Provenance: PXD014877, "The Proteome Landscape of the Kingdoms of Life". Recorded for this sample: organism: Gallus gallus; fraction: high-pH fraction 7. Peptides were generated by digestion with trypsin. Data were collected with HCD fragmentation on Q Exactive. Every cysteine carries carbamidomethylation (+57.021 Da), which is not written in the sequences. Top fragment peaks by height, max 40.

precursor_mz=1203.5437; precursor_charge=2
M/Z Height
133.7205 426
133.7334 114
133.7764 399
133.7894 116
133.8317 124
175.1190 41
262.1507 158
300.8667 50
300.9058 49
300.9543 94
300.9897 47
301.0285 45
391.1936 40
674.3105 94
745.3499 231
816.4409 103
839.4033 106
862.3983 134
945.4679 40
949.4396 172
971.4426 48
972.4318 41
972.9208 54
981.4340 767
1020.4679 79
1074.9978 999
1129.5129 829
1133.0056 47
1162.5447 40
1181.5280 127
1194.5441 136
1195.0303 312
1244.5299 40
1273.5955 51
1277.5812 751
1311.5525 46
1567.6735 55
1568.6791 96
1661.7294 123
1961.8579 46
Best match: AADGAAPERPPEDGTPEAPGEESR [90%]
Mods: none
Molecular formula: C98H152N30O41
Intensity explained: 58%
Bond coverage: 11 of 23
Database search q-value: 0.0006
Protein: Solute carrier family 18 member B1 (SLC18B1, A0A8V0XGM3)
Protein's organism: Gallus gallus
Order not fixed by the main ion series: A1-D3, G4-E8, P10-E12, G14-T15, P16-E17, P19-E21
Assigned peaks:
- 175.1190: y1
- 262.1507: y2
- 391.1936: y3
- 674.3105: y6
- 745.3499: y7
- 839.4033: b9
- 862.3983: y16²⁺
- 971.4426: y9
- 1074.9978: y21²⁺
- 1129.5129: y11
- 1162.5447: b12
- 1194.5441: precursor-H2O²⁺
- 1195.0303: precursor-NH3²⁺
- 1244.5299: y12
- 1277.5812: b13
- 1567.6735: y15
- 1568.6791: y15 M+1
- 1661.7294: b17